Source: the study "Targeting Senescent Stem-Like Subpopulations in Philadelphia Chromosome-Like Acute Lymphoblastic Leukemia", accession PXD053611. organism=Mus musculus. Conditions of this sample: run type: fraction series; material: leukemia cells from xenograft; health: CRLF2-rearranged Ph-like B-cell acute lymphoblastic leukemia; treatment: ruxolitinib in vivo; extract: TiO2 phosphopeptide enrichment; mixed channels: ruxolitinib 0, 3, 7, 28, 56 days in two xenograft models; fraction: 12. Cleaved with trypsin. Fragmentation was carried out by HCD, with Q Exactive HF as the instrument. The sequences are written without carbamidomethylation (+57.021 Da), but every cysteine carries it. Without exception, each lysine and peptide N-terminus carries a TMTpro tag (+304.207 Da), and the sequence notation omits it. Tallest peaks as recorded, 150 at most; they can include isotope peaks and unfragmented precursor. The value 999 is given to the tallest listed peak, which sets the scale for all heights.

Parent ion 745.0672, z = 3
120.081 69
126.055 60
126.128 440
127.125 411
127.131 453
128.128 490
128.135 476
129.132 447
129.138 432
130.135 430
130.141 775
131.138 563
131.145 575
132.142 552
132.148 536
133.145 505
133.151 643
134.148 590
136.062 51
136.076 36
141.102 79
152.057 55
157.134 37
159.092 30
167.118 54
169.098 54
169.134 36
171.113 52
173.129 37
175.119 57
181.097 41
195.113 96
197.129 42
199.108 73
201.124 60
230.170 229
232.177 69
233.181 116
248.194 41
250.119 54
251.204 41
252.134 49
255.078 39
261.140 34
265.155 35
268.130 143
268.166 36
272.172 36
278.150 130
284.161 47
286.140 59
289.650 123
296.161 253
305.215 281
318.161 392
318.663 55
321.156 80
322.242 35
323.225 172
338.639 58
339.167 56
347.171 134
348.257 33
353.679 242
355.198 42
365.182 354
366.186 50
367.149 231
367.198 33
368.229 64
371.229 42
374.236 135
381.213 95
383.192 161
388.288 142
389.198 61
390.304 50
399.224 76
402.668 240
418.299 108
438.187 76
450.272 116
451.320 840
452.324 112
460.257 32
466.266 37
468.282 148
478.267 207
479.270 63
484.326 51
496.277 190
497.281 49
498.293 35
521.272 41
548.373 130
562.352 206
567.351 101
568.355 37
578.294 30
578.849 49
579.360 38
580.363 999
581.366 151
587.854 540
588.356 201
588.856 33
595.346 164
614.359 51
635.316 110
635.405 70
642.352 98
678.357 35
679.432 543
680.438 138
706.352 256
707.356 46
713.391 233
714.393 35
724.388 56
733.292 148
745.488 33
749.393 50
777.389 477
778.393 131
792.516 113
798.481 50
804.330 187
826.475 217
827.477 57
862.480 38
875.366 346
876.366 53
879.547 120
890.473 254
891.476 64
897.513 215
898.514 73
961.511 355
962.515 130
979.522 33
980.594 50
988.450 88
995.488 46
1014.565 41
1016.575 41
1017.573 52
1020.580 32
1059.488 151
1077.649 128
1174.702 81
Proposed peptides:
1) S[Phospho]M[Oxidation]GGAAIAPPTSLVEK (99%)
Modifications: phosphorylation on S1 and oxidation on M2; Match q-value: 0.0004; Source protein: Splicing factor 45 (Rbm17, Q8JZX4); Residues: 169-184; Order not shown by the fragments: S1-G4
Matched peaks: reporter ion = 126.128, reporter ion = 127.125, reporter ion = 127.131, reporter ion = 128.128, reporter ion = 128.135, reporter ion = 129.132, reporter ion = 129.138, reporter ion = 130.135, reporter ion = 130.141, reporter ion = 131.138, reporter ion = 131.145, reporter ion = 132.142, reporter ion = 132.148, reporter ion = 133.145, reporter ion = 133.151, reporter ion = 134.148, internal AP-28 = 141.102, internal PP-28 = 167.118, internal AP = 169.098, internal PT-28 = 171.113, internal SL-28 = 173.129, internal PT-18 = 181.097, internal PP = 195.113, internal PT = 199.108, internal SL = 201.124, internal PTS-18 = 268.130, internal PPT-18 = 278.150, internal PTS = 286.140, internal PPT = 296.161, tag ion = 305.215, internal APPT = 367.198, internal PPTS = 383.192, internal PTSL = 399.224, y1 = 451.320, y1 M+1 = 452.324, internal PPTSL = 496.277, internal PPTSL M+1 = 497.281, internal PTSLV = 498.293, b2-98 = 521.272, y2-18 = 562.352, b3-98 = 578.294, y8-18^2 = 578.849, y2 = 580.363, y2 M+1 = 581.366, y8^2 = 587.854, y8^2 M+1 = 588.356, y8^2 M+2 = 588.856, internal PPTSLV = 595.346, b4-98 = 635.316, y3 = 679.432, y3 M+1 = 680.438, b5-98 = 706.352, b5-98 M+1 = 707.356, b4 = 733.292, b6-98 = 777.389, b6-98 M+1 = 778.393, y4 = 792.516, b5 = 804.330, b6 = 875.366, b6 M+1 = 876.366, y5 = 879.547, b7-98 = 890.473, b7-98 M+1 = 891.476, b8-98 = 961.511, b8-98 M+1 = 962.515, y6 = 980.594, b7 = 988.450, b8-64 = 995.488, b8 = 1059.488, y7 = 1077.649, y8 = 1174.702